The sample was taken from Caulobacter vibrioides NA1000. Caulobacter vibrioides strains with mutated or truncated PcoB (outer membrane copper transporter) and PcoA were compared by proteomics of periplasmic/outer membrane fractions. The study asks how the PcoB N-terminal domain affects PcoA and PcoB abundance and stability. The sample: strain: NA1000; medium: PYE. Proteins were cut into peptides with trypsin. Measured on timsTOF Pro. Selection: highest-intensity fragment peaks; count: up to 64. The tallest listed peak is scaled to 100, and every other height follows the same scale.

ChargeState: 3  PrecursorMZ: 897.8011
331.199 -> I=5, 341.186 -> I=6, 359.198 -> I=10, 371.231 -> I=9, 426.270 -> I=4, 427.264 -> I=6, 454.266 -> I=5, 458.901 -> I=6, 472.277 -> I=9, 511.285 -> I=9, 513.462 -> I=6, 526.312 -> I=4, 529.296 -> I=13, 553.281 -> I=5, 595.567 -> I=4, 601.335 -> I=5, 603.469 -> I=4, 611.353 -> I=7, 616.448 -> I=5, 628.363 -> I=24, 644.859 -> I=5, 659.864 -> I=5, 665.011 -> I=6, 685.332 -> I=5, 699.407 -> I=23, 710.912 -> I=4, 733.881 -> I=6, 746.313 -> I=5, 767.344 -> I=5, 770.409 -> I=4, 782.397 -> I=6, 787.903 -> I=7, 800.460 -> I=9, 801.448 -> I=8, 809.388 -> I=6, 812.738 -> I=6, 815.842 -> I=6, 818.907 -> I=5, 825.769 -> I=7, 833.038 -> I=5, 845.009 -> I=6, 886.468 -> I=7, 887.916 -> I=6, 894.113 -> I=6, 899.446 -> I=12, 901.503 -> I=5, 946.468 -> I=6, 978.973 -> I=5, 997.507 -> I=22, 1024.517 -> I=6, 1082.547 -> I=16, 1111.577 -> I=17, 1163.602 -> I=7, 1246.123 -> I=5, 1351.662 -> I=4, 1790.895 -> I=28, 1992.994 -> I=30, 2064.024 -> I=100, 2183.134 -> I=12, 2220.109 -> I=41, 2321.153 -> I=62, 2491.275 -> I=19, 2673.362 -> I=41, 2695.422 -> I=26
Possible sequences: {"LSGLTGVATTGVAMNITNYRPVDAGGR": "probable"}
Monoisotopic mass: 2690.3810 Da | Precursor error: +0.2 ppm | Explained intensity: 53% | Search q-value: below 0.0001 | Protein: TonB-dependent outer membrane receptor (CCNA_01034, A0A0H3C8G9) | Location: 507-533
Identified fragments: 371.231: b4, 454.266: b5-H2O, 472.277: b5, 511.285: b6-H2O, 529.296: b6, 628.363: b7, 699.407: b8, 782.397: y14++, 800.460: b9, 809.388: y15-NH3++, 901.503: b10, 946.468: y18++, 1246.123: y25++, 1790.895: y17, 1992.994: y19, 2064.024: y20, 2220.109: y22, 2321.153: y23, 2491.275: y25